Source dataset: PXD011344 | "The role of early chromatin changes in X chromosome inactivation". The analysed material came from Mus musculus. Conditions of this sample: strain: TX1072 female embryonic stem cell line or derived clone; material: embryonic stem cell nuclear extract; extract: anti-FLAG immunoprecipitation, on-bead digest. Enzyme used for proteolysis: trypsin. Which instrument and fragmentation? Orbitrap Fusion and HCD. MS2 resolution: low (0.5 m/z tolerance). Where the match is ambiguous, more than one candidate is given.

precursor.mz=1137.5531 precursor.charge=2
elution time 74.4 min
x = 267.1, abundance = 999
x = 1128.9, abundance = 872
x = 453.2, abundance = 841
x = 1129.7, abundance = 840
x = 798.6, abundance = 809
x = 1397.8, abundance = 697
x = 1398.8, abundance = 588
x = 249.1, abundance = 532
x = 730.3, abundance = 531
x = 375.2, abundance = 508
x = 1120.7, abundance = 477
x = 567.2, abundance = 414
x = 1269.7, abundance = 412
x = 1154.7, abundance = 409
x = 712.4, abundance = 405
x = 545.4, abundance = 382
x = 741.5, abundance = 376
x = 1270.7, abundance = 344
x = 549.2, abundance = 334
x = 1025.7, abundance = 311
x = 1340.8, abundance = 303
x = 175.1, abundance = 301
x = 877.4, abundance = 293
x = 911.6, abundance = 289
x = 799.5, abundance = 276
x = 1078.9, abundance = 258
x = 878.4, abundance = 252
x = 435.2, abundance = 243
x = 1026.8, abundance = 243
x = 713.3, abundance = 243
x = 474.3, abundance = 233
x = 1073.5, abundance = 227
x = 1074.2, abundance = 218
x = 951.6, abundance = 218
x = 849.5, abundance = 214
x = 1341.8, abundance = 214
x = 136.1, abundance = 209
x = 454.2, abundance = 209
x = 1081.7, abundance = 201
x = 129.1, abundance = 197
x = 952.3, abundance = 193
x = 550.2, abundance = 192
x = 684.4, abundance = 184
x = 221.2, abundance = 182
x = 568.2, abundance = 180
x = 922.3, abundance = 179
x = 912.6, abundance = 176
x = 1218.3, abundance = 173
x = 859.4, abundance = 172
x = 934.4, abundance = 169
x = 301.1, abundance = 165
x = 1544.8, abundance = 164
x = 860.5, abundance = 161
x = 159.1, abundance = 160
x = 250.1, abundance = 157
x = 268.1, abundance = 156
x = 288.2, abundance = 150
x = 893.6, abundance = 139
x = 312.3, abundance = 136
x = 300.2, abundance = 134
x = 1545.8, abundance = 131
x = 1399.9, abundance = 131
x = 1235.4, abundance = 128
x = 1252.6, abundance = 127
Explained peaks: 175.1 (y(1) +R), 288.2 (y(2) +I), 375.2 (y(3) +S), 474.3 (y(4) +V), 545.4 (y(5) +A), 741.5 (y(7) +PV), 798.6 (y(8) +G), 911.6 (y(9) +L), 1025.7 (y(10) +N), 1154.7 (y(11) +E), 1269.7 (y(12) +D), 1340.8 (y(13) +A), 1397.8 (y(14) +G), 1544.8 (y(15) +F), 267.1 (b(2) +EH), 453.2 (b(3) +W), 567.2 (b(4) +N), 730.3 (b(5) +Y), 877.4 (b(6) +F), 934.4 (b(7) +G), 893.6 (y(9)-H2O), 1252.6 (y(12)-NH3), 249.1 (b(2)-H2O), 435.2 (b(3)-H2O), 549.2 (b(4)-H2O), 712.4 (b(5)-H2O), 859.4 (b(6)-H2O), 849.5 (a(6)), 1128.9 (p-H2O 2+), 136.1 (imm(Y)), 159.1 (imm(W)), 454.2 (b(3) M+1), 568.2 (b(4) M+1), 799.5 (y(8) M+1), 912.6 (y(9) M+1), 1026.8 (y(10) M+1), 1270.7 (y(12) M+1), 1341.8 (y(13) M+1), 1398.8 (y(14) M+1), 1545.8 (y(15) M+1)
Candidate peptides:
#1 EHWNYFGADENLGPVAVSIR (confidence 0.99)
Modifications: none
Formula: C103H148N28O31
Calculated mass: 2273.0865 Da
Mass error: +2.2 ppm
Bond coverage: 17 of 19
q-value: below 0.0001
Source protein: Signal-induced proliferation-associated 1-like protein 1 (Sipa1l1, Q8C0T5)
Protein positions: 500-519
Order not shown by the fragments: E1-H2, P14-V15